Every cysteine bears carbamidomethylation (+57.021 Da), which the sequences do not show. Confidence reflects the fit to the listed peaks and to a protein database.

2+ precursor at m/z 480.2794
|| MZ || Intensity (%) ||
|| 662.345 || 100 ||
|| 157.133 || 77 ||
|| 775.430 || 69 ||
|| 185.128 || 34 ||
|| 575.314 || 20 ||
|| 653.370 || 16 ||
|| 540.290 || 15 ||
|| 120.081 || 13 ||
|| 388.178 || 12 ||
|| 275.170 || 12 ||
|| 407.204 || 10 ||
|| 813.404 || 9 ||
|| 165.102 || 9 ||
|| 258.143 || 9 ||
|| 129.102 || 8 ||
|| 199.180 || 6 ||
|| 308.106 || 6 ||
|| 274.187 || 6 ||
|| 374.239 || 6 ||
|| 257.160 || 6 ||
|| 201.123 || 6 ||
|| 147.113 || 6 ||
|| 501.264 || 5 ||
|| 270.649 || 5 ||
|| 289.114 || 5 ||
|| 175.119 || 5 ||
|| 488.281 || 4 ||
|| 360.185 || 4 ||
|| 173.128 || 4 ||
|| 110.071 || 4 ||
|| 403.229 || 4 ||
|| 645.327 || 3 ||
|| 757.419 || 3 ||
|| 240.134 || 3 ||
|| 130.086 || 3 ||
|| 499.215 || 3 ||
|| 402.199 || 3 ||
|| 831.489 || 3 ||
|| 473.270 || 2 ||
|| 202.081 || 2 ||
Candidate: ALISSNVQK
Assignment confidence: 0.99
PTMs: none
Formula: C41H74N12O14
Theoretical neutral mass: 958.5447 Da
Precursor error: -0.5 ppm
Backbone bonds with an ion: 7 of 8
Precursor neutral mass: 958.544 Da
Residues whose order the peaks leave open: A1-L2
Fragment assignments:
  662.345 y6
  157.133 a2
  775.430 y7
  185.128 b2
  575.314 y5
  275.170 y2
  258.143 y2-NH3
  129.102 y1-H2O
  374.239 y3
  257.160 y2-H2O
  201.123 internal IS
  147.113 y1
  289.114 internal SSN
  488.281 y4
  173.128 internal IS-CO
  757.419 y7-H2O
  130.086 y1-NH3
  402.199 internal ISSN
  202.081 internal SN
Probably co-isolated: FCLHEVR [z=2] - y1 175.119, y2 274.187, b2 308.106, y3 403.229, y4 540.290, y5 653.370, y6 813.404

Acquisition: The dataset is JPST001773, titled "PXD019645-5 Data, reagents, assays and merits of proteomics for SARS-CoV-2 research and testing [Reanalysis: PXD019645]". The digesting enzyme was trypsin. Instrument | Orbitrap Fusion Lumos.